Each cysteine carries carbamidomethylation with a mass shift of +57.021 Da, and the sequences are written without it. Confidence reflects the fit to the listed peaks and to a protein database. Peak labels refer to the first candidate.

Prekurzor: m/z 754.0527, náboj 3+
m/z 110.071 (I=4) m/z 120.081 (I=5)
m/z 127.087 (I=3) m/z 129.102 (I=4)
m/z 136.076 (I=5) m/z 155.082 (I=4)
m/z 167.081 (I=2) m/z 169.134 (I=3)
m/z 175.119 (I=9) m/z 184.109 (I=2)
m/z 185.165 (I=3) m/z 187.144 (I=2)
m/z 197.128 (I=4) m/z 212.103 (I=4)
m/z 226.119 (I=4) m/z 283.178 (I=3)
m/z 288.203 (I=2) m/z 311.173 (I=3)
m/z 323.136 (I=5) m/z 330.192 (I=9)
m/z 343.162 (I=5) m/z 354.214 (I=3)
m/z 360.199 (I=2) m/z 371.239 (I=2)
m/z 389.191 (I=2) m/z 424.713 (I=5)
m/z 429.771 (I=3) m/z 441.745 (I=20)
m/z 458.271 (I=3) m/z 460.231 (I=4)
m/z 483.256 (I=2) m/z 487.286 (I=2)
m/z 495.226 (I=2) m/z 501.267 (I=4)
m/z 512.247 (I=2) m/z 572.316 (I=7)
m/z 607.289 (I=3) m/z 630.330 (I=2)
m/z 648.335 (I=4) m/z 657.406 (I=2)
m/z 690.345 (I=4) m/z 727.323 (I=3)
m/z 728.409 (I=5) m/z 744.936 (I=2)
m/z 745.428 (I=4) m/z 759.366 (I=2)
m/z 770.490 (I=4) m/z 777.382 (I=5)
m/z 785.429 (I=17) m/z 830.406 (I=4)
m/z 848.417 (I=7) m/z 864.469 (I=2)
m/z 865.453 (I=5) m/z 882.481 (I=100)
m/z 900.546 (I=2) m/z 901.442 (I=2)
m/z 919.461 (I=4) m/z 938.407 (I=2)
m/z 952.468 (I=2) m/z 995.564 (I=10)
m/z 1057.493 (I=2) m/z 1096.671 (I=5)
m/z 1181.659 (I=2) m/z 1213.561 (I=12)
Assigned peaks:
y1 175.119
y3 371.239
y4 458.271
y5 572.316
y7 728.409
y8 785.429
y9 882.481
y9++ 441.745
y10 995.564
y12 1181.659
b5 501.267
b6 648.335
b7 777.382
b8 848.417
b9 919.461
y3-NH3 354.214
y9-H2O 864.469
y9-NH3 865.453
b5-H2O 483.256
b6-H2O 630.330
b7-H2O 759.366
b8-H2O 830.406
b9-H2O 901.442
internal PG-CO 127.087
internal PG 155.082
internal PV-CO 169.134
internal PV 197.128
internal PGG 212.103
internal PGGV 311.173
internal PGGVNS 512.247
imm F 120.081
Suggested sequence: TSAQLFEAACSVIPGGVNSPVR
How sure: 99%
Chemical formula: C97H158N28O32S
Theoretical neutral mass: 2259.1318 Da
Explained intensity: 68%
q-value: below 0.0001
Observed mass: 2259.136 Da

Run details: Taxon: Mycobacterium tuberculosis H37Rv. Digestion protease: trypsin. These spectra were measured on Orbitrap Eclipse.